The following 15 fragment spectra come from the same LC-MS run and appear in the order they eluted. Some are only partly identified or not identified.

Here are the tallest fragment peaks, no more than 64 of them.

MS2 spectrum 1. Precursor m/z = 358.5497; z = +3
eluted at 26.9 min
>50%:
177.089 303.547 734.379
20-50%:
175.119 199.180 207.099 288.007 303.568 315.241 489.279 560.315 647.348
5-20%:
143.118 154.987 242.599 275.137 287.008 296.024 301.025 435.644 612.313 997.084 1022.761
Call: ILLSSAKE[+57.0215]R [0.40]; else ILLSSAK[+57.0215]ER [0.35]
The fragments leave the site open.
Peak labels (first sequence): y1 (175.119) | a2 (199.180) | y3 (489.279) | y4 (560.315) | y5 (647.348) | y6 (734.379)

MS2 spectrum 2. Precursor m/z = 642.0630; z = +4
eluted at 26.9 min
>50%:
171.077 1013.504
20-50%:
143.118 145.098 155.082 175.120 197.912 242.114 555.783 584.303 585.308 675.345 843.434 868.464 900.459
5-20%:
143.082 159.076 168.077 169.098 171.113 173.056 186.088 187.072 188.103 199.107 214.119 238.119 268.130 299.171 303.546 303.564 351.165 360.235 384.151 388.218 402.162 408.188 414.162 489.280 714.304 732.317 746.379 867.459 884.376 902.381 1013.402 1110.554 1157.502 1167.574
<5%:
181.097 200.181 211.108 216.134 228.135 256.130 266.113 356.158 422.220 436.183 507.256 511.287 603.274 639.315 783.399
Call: not identified

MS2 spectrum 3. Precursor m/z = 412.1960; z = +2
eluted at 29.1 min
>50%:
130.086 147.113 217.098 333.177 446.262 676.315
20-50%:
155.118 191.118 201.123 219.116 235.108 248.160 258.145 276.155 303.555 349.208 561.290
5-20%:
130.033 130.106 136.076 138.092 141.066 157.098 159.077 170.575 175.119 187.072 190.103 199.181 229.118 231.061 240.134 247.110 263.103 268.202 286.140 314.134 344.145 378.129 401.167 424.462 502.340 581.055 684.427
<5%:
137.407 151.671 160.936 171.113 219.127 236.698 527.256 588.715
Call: FN[+0.9840]DLGEK [0.99]
Calculated mass: 822.3759 Da
Share of listed intensity explained: 63%
Bond coverage: 6 of 6
Protein's organism: Equus caballus
Peak labels: y1-NH3 (130.086) | y1 (147.113) | int GE-CO (159.077) | int LG (171.113) | int GE (187.072) | int DL-CO (201.123) | int DL (229.118) | int N[+0.9840]D (231.061) | a2 (235.108) | y2-H2O (258.145) | b2 (263.103) | y2 (276.155) | int DLG (286.140) | y3 (333.177) | int N[+0.9840]DL (344.145) | b3 (378.129) | int N[+0.9840]DLG (401.167) | y4 (446.262) | y5 (561.290) | y6 (676.315)

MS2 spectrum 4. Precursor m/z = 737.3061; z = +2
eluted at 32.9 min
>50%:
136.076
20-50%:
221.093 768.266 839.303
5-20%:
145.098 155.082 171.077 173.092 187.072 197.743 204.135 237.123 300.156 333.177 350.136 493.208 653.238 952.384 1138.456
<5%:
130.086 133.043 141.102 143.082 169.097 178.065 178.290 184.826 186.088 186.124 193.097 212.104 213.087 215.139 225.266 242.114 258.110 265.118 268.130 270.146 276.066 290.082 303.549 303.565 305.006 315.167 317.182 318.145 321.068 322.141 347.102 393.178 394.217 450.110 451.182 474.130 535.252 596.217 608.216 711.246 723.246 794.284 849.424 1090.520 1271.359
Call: ATYGELADC[+57.0215]C[+57.0215]EK[+57.0215] [0.60]; else ATYGELADC[+57.0215]C[+57.0215]E[+57.0215]K [0.10]
The fragments leave the site open.
Peak labels (first sequence): immonium C(cam) (133.043) | immonium Y (136.076) | a2 (145.098) | b2-H2O (155.082) | b2 (173.092) | y1-H2O (186.124) | int GE (187.072) | int YG-CO (193.097) | y1 (204.135) | int YG (221.093) | int TY-CO (237.123) | int TY (265.118) | int DC[+57.0215] (276.066) | int C[+57.0215]E (290.082) | int GEL (300.156) | y2-H2O (315.167) | b3-H2O (318.145) | int C[+57.0215]C[+57.0215] (321.068) | int TYG (322.141) | y2 (333.177) | int ADC[+57.0215] (347.102) | int YGE (350.136) | b4 (393.178) | int C[+57.0215]C[+57.0215]E (450.110) | int TYGE (451.182) | y3 (493.208) | y4 (653.238) | y5 (768.266) | y6 (839.303) | y7 (952.384) | y9 (1138.456)

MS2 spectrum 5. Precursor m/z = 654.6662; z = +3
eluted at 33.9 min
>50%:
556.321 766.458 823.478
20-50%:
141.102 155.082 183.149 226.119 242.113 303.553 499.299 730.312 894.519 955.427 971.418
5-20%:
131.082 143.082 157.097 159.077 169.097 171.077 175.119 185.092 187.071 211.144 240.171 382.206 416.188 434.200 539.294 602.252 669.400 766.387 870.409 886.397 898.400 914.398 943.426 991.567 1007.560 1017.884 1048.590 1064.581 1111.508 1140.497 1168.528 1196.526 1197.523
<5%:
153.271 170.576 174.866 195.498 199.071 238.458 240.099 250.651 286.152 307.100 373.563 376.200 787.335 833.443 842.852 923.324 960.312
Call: SGDRGEAGP[+15.9949]AGPAGPIGPVGAR [0.65]; else SGDRGEAGPAGP[+15.9949]AGPIGPVGAR [0.10]
The fragments leave the site open.
Peak labels (first sequence): int PA-CO (141.102) | int GP[+15.9949]-CO (143.082) | int GP (155.082) | int VG (157.097) | int GE-CO (159.077) | int PA (169.097) | int GP[+15.9949] (171.077) | y1 (175.119) | int PI-CO (183.149) | int P[+15.9949]A (185.092) | int GE (187.071) | int PI (211.144) | int AGP (226.119) | int AGP[+15.9949] (242.113) | y3-NH3 (286.152) | b4 (416.188) | y5 (499.299) | y6-NH3 (539.294) | y6 (556.321) | b6 (602.252) | y7 (669.400) | b8 (730.312) | y8 (766.458) | y9 (823.478) | a10 (886.397) | y10 (894.519) | b10 (914.398) | a11 (943.426) | b11 (971.418) | y11 (991.567) | y12 (1048.590) | a14 (1168.528) | b14 (1196.526) | b14 isotope (1197.523)

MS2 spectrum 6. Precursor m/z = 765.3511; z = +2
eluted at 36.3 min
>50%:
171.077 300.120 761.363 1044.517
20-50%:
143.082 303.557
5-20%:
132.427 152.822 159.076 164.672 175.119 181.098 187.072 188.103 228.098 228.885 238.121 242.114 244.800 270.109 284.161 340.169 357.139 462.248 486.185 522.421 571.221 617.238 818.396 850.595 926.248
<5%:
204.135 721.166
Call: GEP[+15.9949]GEP[+15.9949]GLP[+15.9949]GEVGMR [0.70]
Peak labels: int P[+15.9949]G-CO (143.082) | a2 (159.076) | int P[+15.9949]G (171.077) | y1 (175.119) | b2 (187.072) | int P[+15.9949]GL (284.161) | b3 (300.120) | b4 (357.139) | y4 (462.248) | b5 (486.185) | y7 (761.363) | y10 (1044.517)

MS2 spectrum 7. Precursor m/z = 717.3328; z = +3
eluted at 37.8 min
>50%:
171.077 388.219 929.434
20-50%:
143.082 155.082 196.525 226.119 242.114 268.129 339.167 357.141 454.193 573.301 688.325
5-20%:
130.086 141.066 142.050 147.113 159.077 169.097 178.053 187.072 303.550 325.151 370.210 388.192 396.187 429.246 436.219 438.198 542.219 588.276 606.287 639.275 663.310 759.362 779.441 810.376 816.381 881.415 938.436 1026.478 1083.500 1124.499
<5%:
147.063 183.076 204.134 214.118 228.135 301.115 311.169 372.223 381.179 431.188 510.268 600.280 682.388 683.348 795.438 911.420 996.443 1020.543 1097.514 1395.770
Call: GEP[+15.9949]GPP[+15.9949]GPAGFAGPP[+15.9949]GADGQP[+15.9949]GAK [0.70]
Peak labels: y1-NH3 (130.086) | int P[+15.9949]G-CO (143.082) | y1 (147.113) | int GP (155.082) | a2 (159.077) | int PA (169.097) | int P[+15.9949]G (171.077) | b2 (187.072) | int QP[+15.9949]-CO (214.118) | int GPA (226.119) | int QP[+15.9949] (242.114) | int P[+15.9949]GP (268.129) | int DGQ (301.115) | int GPP[+15.9949]G (325.151) | int P[+15.9949]GPA (339.167) | b4 (357.141) | y4-H2O (370.210) | int P[+15.9949]GPP[+15.9949] (381.179) | y4 (388.219) | int P[+15.9949]GPAG (396.187) | int PP[+15.9949]GPA (436.219) | int P[+15.9949]GPP[+15.9949]G (438.198) | b5 (454.193) | int P[+15.9949]GADGQ (542.219) | y6 (573.301) | y7 (688.325) | y8 (759.362) | y9 (816.381) | y10-H2O (911.420) | y10 (929.434) | b11 (996.443) | y11 (1026.478) | y12 (1083.500) | b13 (1124.499)

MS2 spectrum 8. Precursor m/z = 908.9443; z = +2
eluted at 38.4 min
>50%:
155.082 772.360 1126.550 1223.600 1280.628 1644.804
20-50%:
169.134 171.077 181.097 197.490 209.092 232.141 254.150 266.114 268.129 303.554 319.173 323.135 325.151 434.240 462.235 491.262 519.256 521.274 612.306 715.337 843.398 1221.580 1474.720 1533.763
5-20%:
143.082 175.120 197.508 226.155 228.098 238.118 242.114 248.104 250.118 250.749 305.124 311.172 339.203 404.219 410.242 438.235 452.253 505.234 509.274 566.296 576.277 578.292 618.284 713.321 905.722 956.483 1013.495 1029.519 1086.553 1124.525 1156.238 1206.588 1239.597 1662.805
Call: GPP[+15.9949]GP[+15.9949]VGPP[+15.9949]GLAGPP[+15.9949]GESGR [0.70]
Peak labels: int P[+15.9949]G-CO (143.082) | b2 (155.082) | int P[+15.9949]G (171.077) | y1 (175.120) | y2 (232.141) | b3-H2O (250.118) | int VGP (254.150) | b3 (268.129) | y3 (319.173) | b4 (325.151) | int LAGP (339.203) | int PP[+15.9949]GLA (452.253) | y5 (505.234) | int PP[+15.9949]GLAG (509.274) | b6-H2O (519.256) | b7-H2O (576.277) | y13++ (612.306) | y6 (618.284) | y7 (715.337) | y8 (772.360) | y9 (843.398) | y10 (956.483) | y11 (1013.495) | y12 (1126.550) | y13 (1223.600) | y14 (1280.628) | y16-H2O (1474.720) | y18-H2O (1644.804) | y18 (1662.805)

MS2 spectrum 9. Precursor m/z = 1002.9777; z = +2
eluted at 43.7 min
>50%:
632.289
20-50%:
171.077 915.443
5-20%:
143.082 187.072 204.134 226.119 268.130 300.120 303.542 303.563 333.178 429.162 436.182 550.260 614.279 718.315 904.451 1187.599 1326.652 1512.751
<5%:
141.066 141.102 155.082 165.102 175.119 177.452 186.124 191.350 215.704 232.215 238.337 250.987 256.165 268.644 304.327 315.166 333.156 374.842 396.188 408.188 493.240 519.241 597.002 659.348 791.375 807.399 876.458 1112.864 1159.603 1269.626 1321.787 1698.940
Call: EGPP[+15.9949]GPQGPSGLP[+15.9949]GIP[+15.9949]GEEGK [0.25]; else EGP[+15.9949]PGPQGPSGLP[+15.9949]GIP[+15.9949]GEEGK [0.15]
The fragments leave the site open.
Peak labels (first sequence): int P[+15.9949]G-CO (143.082) | int GP (155.082) | int P[+15.9949]G (171.077) | y2-H2O (186.124) | b2 (187.072) | y2 (204.134) | int PQ (226.119) | int GPP[+15.9949] (268.130) | int P[+15.9949]GE (300.120) | y3-H2O (315.166) | y3 (333.178) | int P[+15.9949]GPQ (396.188) | int P[+15.9949]GEE (429.162) | b5-H2O (436.182) | int PP[+15.9949]GPQ (493.240) | y5 (519.241) | int PP[+15.9949]GPQG (550.260) | y6-H2O (614.279) | y6 (632.289) | b8-H2O (718.315) | y9 (915.443) | y13 (1269.626) | y14 (1326.652)

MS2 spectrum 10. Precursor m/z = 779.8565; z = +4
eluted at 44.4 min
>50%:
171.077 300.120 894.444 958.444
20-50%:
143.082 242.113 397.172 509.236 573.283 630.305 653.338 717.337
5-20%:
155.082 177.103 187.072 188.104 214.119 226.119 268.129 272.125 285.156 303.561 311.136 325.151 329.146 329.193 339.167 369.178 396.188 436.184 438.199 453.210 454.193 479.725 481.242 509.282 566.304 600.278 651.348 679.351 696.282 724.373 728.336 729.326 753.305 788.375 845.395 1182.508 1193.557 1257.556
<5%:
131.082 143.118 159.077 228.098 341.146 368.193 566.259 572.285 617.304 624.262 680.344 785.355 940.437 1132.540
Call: GLP[+15.9949]GPP[+15.9949]GAP[+15.9949]GPQGFQGPP[+15.9949]GEP[+15.9949]GEP[+15.9949]GASGPM[+15.9949]GPR [0.30]
Peak labels: a2 (143.118) | int P[+15.9949]GA (242.113) | int P[+15.9949]GP (268.129) | int P[+15.9949]GE (300.120) | int GPP[+15.9949]G (325.151) | int P[+15.9949]GAS (329.146) | y3 (329.193) | int PP[+15.9949]GA (339.167) | int P[+15.9949]GPQ (396.188) | int PP[+15.9949]GE (397.172) | int P[+15.9949]GPP[+15.9949]G (438.199) | int P[+15.9949]GPQG (453.210) | y10++ (479.725) | int P[+15.9949]GPP[+15.9949]GA (509.236) | y5-CH4SO (509.282) | y6-CH4SO (566.304) | y5 (573.283) | int P[+15.9949]GPQGF (600.278) | y6 (630.305) | y7-CH4SO (653.338) | y7 (717.337) | y8-CH4SO (724.373) | y8 (788.375) | y9 (845.395) | y10-CH4SO (894.444) | y10-H2O (940.437) | y10 (958.444) | y13-CH4SO (1193.557) | y13 (1257.556)

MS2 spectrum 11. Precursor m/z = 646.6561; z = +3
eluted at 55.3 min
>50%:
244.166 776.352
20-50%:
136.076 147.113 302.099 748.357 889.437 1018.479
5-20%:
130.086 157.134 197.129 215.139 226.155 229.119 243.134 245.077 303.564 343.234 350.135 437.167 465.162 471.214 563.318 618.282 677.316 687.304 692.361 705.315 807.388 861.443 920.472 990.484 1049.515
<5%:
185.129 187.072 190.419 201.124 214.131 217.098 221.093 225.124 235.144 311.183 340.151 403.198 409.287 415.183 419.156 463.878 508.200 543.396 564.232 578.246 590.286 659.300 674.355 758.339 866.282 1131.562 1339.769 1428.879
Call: [+57.0215]-RPC[+57.0215]FSALELDEGYVPK [0.90]
Calculated mass: 1936.9353 Da
Share of listed intensity explained: 93%
Bond coverage: 14 of 15
Protein's organism: Equus caballus
Peak labels: y1-NH3 (130.086) | immonium Y (136.076) | y1 (147.113) | int AL-CO (157.134) | int AL (185.129) | int EG (187.072) | int VP (197.129) | int LD-CO (201.124) | b1 (214.131) | int LE-CO (215.139) | int GY (221.093) | int LE-H2O (225.124) | y2-H2O (226.155) | int LD (229.119) | int LE (243.134) | y2 (244.166) | int DE (245.077) | int DEG (302.099) | b2 (311.183) | y3 (343.234) | int EGY (350.135) | int LDEG (415.183) | int DEGY (465.162) | b3 (471.214) | y5 (563.318) | a4 (590.286) | b4 (618.282) | y6-H2O (674.355) | a5 (677.316) | b5-H2O (687.304) | y6 (692.361) | b5 (705.315) | a6 (748.357) | b6-H2O (758.339) | b6 (776.352) | y7 (807.388) | a7 (861.443) | b7 (889.437) | y8 (920.472) | a8 (990.484) | b8 (1018.479) | y9 (1049.515) | b9 (1131.562)

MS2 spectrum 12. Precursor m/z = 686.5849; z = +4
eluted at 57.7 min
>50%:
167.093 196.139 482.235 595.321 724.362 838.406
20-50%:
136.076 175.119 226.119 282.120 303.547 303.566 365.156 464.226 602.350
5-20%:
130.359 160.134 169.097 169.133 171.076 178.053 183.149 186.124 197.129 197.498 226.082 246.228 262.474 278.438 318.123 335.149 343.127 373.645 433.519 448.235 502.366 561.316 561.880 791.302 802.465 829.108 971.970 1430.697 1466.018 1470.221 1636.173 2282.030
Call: [+57.0215]-HSTVLENLPQEADRDEYQLLC[+57.0215]R [0.35]; else H[+57.0215]STVLENLPQEADRDEYQLLC[+57.0215]R [0.05]
The fragments leave the site open.
Peak labels (first sequence): immonium Y (136.076) | a1 (167.093) | y1 (175.119) | int PQ (226.119) | b2 (282.120) | y2-NH3 (318.123) | y2 (335.149) | b3-H2O (365.156) | y3 (448.235) | b4-H2O (464.226) | b4 (482.235) | y4 (561.316) | b5 (595.321) | b6 (724.362) | b7 (838.406)

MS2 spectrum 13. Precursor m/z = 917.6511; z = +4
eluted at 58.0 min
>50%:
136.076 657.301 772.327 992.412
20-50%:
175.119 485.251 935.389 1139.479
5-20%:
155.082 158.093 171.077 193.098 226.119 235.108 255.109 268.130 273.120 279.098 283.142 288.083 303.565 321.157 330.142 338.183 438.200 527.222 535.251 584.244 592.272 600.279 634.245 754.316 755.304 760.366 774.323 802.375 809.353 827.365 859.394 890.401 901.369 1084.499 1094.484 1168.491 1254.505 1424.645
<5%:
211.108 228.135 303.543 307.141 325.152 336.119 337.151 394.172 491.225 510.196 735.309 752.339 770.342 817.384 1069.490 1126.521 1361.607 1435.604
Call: GSQGSQGPAGPP[+15.9949]GP[+15.9949]PGPP[+15.9949]GP[+15.9949]PGPSGGGYDFGYDGDFYR [0.10]; else GSQGSQGPAGP[+15.9949]PGP[+15.9949]PGPP[+15.9949]GPP[+15.9949]GPSGGGYDFGYDGDFYR [0.10]; else GSQGSQGPAGP[+15.9949]PGPP[+15.9949]GPP[+15.9949]GP[+15.9949]PGPSGGGYDFGYDGDFYR [0.10]
The fragments leave the site open.
Peak labels (first sequence): immonium Y (136.076) | int GP (155.082) | y1-NH3 (158.093) | int P[+15.9949]G (171.077) | y1 (175.119) | int PP[+15.9949] (211.108) | int GPA (226.119) | b3-H2O (255.109) | int GPP[+15.9949] (268.130) | b3 (273.120) | int YD (279.098) | int QGP (283.142) | int DGD (288.083) | y2-NH3 (321.157) | int GPP[+15.9949]G (325.152) | b4 (330.142) | int GYD (336.119) | y2 (338.183) | int P[+15.9949]GP[+15.9949]PG (438.200) | y3 (485.251) | b6-H2O (527.222) | int PP[+15.9949]GP[+15.9949]PG (535.251) | b7-H2O (584.244) | y4 (600.279) | y5 (657.301) | b9-H2O (752.339) | y6-H2O (754.316) | y6-NH3 (755.304) | b9 (770.342) | y6 (772.327) | b10-H2O (809.353) | b10 (827.365) | y7 (935.389) | y8 (992.412) | b13 (1094.484) | y9 (1139.479) | y10 (1254.505) | b16 (1361.607)

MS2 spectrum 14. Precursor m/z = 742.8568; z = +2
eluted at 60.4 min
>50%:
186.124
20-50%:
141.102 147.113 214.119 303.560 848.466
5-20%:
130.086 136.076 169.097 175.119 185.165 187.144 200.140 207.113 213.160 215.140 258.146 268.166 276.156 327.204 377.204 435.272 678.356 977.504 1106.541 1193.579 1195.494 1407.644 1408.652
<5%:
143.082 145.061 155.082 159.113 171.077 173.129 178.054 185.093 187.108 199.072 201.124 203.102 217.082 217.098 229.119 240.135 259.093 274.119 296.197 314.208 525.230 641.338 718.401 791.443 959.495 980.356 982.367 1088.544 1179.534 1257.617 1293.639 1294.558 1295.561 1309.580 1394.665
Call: GSFSEQ[+0.9840]GINEFLR [0.99]
Calculated mass: 1483.6943 Da
Share of listed intensity explained: 17%
Bond coverage: 9 of 12
Protein's organism: Equus caballus
Peak labels: b2 (145.061) | y1 (175.119) | b3-H2O (274.119) | y3 (435.272) | y5 (678.356) | y6 (791.443) | y7 (848.466) | y8-H2O (959.495) | y8 (977.504) | y9-H2O (1088.544) | y9 (1106.541) | y10 (1193.579)

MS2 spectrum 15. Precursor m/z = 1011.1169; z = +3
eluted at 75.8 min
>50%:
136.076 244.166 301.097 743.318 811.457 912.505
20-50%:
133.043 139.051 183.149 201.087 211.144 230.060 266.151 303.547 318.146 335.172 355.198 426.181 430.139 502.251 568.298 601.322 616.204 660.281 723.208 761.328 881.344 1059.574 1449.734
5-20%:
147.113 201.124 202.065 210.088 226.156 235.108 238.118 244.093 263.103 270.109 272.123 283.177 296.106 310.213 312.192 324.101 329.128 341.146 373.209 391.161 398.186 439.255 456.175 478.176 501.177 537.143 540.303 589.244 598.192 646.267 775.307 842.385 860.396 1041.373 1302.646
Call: none found

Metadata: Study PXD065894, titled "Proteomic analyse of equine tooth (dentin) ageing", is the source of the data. Biological source: Equus caballus. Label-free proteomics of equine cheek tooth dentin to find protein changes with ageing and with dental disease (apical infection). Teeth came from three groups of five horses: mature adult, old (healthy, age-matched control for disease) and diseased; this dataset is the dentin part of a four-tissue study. Conditions of this sample: material: dentin. Digestion of the proteins employed trypsin. Data were collected on Q Exactive HF.